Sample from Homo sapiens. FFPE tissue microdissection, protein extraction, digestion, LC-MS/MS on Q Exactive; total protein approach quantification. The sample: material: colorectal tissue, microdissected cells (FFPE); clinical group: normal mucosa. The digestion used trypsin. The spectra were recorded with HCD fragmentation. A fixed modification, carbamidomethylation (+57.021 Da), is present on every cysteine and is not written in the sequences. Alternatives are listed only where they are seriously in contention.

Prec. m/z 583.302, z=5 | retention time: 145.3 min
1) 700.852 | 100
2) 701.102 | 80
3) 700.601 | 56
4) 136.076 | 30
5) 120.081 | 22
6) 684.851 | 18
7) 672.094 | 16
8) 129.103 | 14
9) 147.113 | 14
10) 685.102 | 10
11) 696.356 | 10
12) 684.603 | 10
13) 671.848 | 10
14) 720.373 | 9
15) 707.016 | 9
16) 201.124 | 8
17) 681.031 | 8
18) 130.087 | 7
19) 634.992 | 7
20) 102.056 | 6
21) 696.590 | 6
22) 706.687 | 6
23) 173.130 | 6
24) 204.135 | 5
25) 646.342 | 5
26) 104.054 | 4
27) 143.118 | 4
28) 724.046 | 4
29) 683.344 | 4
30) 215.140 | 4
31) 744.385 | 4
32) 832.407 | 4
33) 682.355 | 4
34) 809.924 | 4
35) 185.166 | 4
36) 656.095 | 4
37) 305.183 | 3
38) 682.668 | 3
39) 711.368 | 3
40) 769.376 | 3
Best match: IDRPEAISEERLREM(ox)FGLYGQTTGK, highly likely
Mods: oxidation on M15 | Chemical formula: C125H202N36O42S | Monoisotopic mass: 2911.4498 Da | Explained intensity: 28% | Bonds covered: 7 of 24 | Source protein: Small COPII coat GTPase SAR1B (SAR1B, Q9Y6B6) | Residues: 136-160 | Measured neutral mass: 2911.474 Da | Order not shown by the fragments: I1-A6, S8-G17, Y19-T22
Fragment assignments:
| m/z | ion |
|---|---|
| 102.056 | Imm-E |
| 104.054 | Imm-M |
| 120.081 | Imm-F |
| 129.103 | y1-H2O |
| 130.087 | y1-NH3 |
| 136.076 | Imm-Y |
| 147.113 | y1 |
| 201.124 | a2 |
| 204.135 | y2 |
| 305.183 | y3 |
| 682.355 | b6 |
| 682.668 | b17^3+ |
| 706.687 | y18^3+ |
| 707.016 | y18^3+ 13C |
| 720.373 | b18^3+ |
| 744.385 | y19^3+ |